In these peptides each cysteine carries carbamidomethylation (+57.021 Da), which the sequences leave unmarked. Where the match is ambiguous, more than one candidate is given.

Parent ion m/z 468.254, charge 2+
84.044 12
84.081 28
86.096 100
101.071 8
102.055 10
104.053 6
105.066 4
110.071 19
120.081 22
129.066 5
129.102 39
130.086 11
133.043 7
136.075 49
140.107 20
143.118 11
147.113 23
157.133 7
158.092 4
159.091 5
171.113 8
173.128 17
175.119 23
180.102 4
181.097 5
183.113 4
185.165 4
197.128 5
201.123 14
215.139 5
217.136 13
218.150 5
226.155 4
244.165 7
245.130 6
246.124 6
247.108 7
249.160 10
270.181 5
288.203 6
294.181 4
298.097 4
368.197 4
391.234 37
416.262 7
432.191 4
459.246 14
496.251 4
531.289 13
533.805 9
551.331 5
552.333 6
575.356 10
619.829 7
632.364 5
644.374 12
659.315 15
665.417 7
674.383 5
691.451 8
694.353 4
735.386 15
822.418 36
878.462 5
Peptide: LSCK(prop)PFK
Posterior probability: 90%
Next best: none
Modified residues: propionylation on K4; Molecular formula: C43H70N10O11S; Theoretical neutral mass: 934.4946 Da; Share of listed intensity explained: 49%; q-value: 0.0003; Source protein: Polypeptide N-acetylgalactosaminyltransferase 2 (GALNT2, Q10471); Location: 421-427; Stretches of unproven order: none
Fragment annotation: 86.096 (immonium L/I), 129.102 (y1-H2O), 391.234 (y3), 822.418 (y6), 84.081 (immonium K-NH3), 147.113 (y1), 120.081 (immonium F), 173.128 (a2), 735.386 (y5), 459.246 (precursor-H2O²⁺), 201.123 (b2), 130.086 (y1-NH3), 575.356 (y4), 133.043 (immonium C(cam)), 294.181 (y2), 432.191 (SCK(prop) internal), 183.113 (b2-H2O), 368.197 (y5²⁺)

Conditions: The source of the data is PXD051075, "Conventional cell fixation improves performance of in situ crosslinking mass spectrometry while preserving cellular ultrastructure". The study covers Escherichia coli and Homo sapiens. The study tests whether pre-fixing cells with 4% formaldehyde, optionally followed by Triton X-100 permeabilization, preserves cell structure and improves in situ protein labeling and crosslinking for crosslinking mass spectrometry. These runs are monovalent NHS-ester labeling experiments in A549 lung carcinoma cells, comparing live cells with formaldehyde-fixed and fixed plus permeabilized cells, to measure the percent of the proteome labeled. The sample: strain: A549; material: cells; treatment: 4% formaldehyde fixation; dose: 1 mM labeling reagent; time: 30 min labeling; medium: Ham's F-12K with 10% FBS. Protein cleavage by trypsin. The instrument was Orbitrap Eclipse, and the fragmentation method was HCD.